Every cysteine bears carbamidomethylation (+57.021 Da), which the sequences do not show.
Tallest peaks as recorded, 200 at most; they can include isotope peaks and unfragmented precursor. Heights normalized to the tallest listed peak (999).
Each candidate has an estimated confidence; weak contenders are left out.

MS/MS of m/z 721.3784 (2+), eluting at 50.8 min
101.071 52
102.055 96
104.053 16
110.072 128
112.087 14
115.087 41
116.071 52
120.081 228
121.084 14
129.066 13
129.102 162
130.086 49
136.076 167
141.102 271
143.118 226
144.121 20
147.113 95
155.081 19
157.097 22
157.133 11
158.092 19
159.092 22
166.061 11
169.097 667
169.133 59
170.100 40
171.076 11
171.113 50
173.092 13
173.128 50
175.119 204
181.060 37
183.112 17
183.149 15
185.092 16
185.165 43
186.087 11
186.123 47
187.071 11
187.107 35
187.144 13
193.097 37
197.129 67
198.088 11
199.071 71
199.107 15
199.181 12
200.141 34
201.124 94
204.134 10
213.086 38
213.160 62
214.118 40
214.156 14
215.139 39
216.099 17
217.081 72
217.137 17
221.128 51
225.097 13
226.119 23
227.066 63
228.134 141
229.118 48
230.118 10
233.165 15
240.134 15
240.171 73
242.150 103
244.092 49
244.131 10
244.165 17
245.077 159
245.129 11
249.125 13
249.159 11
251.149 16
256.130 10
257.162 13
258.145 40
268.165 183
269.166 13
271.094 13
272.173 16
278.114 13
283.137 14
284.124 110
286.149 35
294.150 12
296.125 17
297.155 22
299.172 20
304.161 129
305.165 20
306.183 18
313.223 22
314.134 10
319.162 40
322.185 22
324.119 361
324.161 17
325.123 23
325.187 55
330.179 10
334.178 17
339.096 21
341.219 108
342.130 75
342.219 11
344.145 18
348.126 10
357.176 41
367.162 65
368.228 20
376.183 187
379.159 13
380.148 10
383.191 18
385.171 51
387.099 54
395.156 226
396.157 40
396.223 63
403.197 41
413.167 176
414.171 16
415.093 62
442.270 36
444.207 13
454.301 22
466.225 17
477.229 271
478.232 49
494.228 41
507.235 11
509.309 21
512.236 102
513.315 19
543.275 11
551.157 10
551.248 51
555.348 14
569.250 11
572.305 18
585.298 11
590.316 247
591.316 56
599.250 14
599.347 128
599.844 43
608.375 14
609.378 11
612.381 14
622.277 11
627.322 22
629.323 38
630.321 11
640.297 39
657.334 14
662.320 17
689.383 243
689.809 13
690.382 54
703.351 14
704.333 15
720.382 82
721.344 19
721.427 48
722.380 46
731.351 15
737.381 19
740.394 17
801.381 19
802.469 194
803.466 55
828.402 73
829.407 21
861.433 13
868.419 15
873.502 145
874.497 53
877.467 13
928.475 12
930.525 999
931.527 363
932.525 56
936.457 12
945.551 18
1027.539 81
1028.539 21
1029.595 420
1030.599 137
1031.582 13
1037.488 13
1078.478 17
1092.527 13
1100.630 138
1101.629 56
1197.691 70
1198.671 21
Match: EDPAVGAIVLTGGDK, secure
Modifications: none
Precursor mass error: -2.6 ppm
Source protein: Enoyl-CoA hydratase, mitochondrial (ECHS1, P30084)
Residues: 78-92
Species: Homo sapiens
Ion assignments: 101.071 [int(GA-CO)]; 102.055 [a1]; 129.066 [int(GA)]; 129.102 [y1-H2O]; 130.086 [y1-NH3]; 141.102 [int(PA-CO)]; 143.118 [int(AV-CO)]; 144.121 [int(AV-CO) isotope]; 147.113 [y1]; 157.097 [int(VG)]; 169.097 [int(PA)]; 170.100 [int(PA) isotope]; 171.113 [int(AV)]; 185.092 [int(DP-CO)]; 185.165 [int(IV-CO)]; 187.144 [int(LT-CO)]; 197.129 [int(LT-H2O)]; 198.088 [int(TGG-H2O)]; 213.086 [int(DP)]; 213.160 [int(IV)]; 215.139 [int(LT)]; 216.099 [int(TGG)]; 217.081 [a2]; 227.066 [b2-H2O]; 228.134 [int(AVG)]; 242.150 [int(GAI)]; 244.131 [y2-H2O]; 245.077 [b2]; 268.165 [int(PAV)]; 269.166 [int(PAV) isotope]; 284.124 [int(DPA)]; 299.172 [int(AVGA)]; 314.134 [a3]; 319.162 [y3]; 324.119 [b3-H2O]; 325.123 [b3-H2O isotope]; 325.187 [int(PAVG)]; 341.219 [int(VGAI)]; 342.130 [b3]; 342.219 [int(VGAI) isotope]; 376.183 [y4]; 383.191 [int(DPAV)]; 385.171 [a4]; 395.156 [b4-H2O]; 396.157 [b4-H2O isotope]; 396.223 [int(PAVGA)]; 413.167 [b4]; 414.171 [b4 isotope]; 477.229 [y5]; 478.232 [y5 isotope]; 494.228 [b5-H2O]; 509.309 [int(PAVGAI)]; 512.236 [b5]; 551.248 [b6-H2O]; 569.250 [b6]; 572.305 [y6-H2O]; 590.316 [y6]; 591.316 [y6 isotope]; 599.347 [y13 2+]; 599.844 [y13 2+ isotope]; 622.277 [b7-H2O]; 640.297 [b7]; 689.383 [y7]; 690.382 [y7 isotope]; 802.469 [y8]; 803.466 [y8 isotope]; 873.502 [y9]; 930.525 [y10]; 931.527 [y10 isotope]; 932.525 [y10 2nd isotope]; 1029.595 [y11]; 1030.599 [y11 isotope]; 1100.630 [y12]; 1101.629 [y12 isotope]; 1197.691 [y13]

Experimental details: Taxonomy: Homo sapiens. Fragmentation was carried out by HCD.